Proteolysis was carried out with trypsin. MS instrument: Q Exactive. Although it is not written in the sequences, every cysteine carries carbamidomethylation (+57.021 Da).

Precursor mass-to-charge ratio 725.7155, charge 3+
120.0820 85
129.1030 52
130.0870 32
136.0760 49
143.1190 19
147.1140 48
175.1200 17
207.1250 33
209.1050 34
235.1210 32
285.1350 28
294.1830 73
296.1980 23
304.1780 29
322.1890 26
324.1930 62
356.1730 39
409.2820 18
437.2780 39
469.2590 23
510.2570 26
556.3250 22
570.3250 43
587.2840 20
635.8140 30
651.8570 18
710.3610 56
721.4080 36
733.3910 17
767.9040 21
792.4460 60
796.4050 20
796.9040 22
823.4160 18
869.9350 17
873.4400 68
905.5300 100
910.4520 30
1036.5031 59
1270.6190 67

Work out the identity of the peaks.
{"immonium F": 120.0820, "y1-H2O": 129.1030, "y1-NH3": 130.0870, "immonium Y": 136.0760, "y1": 147.1140, "int(PH-CO)": 207.1250, "int(HA)": 209.1050, "int(PH)": 235.1210, "int(FH)": 285.1350, "y2": 294.1830, "a3": 296.1980, "int(HAL)": 322.1890, "b3": 324.1930, "int(FHA)": 356.1730, "a4": 409.2820, "b4": 437.2780, "int(LFHA)": 469.2590, "y4": 510.2570, "b10(2+)": 570.3250, "y9(2+)": 587.2840, "y10(2+)": 635.8140, "b11(2+)": 651.8570, "b6": 721.4080, "b12(2+)": 733.3910, "b13-H2O(2+)": 767.9040, "b7": 792.4460, "y13(2+)": 796.4050, "y13(2+) iso1": 796.9040, "y14(2+)": 869.9350, "y7": 873.4400, "b8": 905.5300, "y8": 1036.5031, "y10": 1270.6190}

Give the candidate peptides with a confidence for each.
[Gln->pyro-Glu]-QLVLFHALPHYYSLSEFK
ID confidence: 99%

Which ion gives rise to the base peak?
m/z 905.5300 is labelled b8, which refers to the first 8 residues (QLVLFHAL), charge 1+.